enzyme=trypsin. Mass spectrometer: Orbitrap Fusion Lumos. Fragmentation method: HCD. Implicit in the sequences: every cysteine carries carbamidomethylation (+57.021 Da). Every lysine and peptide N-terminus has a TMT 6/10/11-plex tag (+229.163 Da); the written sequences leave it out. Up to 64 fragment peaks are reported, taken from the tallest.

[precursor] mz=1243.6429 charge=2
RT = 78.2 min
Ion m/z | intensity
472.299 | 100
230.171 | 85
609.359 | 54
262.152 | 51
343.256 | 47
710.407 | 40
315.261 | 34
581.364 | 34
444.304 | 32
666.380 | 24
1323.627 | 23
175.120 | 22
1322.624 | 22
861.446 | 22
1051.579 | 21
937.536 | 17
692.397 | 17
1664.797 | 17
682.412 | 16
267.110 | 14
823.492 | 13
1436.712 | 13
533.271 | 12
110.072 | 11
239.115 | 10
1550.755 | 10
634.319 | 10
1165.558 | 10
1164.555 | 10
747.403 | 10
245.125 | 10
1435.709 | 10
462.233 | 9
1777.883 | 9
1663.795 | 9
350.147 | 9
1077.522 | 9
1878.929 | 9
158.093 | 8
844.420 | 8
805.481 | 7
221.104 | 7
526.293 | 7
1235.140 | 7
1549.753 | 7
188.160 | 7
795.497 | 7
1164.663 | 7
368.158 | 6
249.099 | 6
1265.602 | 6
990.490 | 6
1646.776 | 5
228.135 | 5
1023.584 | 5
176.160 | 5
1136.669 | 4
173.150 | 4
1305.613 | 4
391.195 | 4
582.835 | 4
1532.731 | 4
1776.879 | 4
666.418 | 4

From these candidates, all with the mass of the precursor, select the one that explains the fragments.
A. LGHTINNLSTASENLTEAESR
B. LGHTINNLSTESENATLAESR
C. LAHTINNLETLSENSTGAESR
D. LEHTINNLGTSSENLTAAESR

D, namely LEHTINNLGTSSENLTAAESR.

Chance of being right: 0.99
Peak assignments: {"b(2)": 472.30, "whole tag": 230.17, "b(3)": 609.36, "y(2)": 262.15, "b(1)": 343.26, "b(4)": 710.41, "a(1)": 315.26, "a(3)": 581.36, "a(2)": 444.30, "y(13) M+1": 1323.63, "y(1)": 175.12, "y(13)": 1322.62, "y(8)": 861.45, "b(7)": 1051.58, "b(6)": 937.54, "b(4)-H2O": 692.40, "y(16) M+1": 1664.80, "a(4)": 682.41, "EH internal": 267.11, "b(5)": 823.49, "y(14) M+1": 1436.71, "y(5)": 533.27, "Imm-H": 110.07, "HT internal": 239.12, "y(15) M+1": 1550.76, "y(6)": 634.32, "y(11) M+1": 1165.56, "y(11)": 1164.56, "y(7)": 747.40, "y(2)-NH3": 245.13, "y(14)": 1435.71, "y(4)": 462.23, "y(16)": 1663.80, "EHT-H2O internal": 350.15, "y(10)": 1077.52, "y(1)-NH3": 158.09, "y(8)-NH3": 844.42, "b(5)-H2O": 805.48, "HT-H2O internal": 221.10, "prec-NH3++": 1235.14, "y(15)": 1549.75, "a(5)": 795.50, "b(8)": 1164.66, "EHT internal": 368.16, "EH-H2O internal": 249.10, "y(12)": 1265.60, "y(9)": 990.49, "y(16)-NH3": 1646.78, "IN internal": 228.14, "a(7)": 1023.58, "a(8)": 1136.67, "y(3)": 391.20, "y(15)-NH3": 1532.73, "y(17)": 1776.88}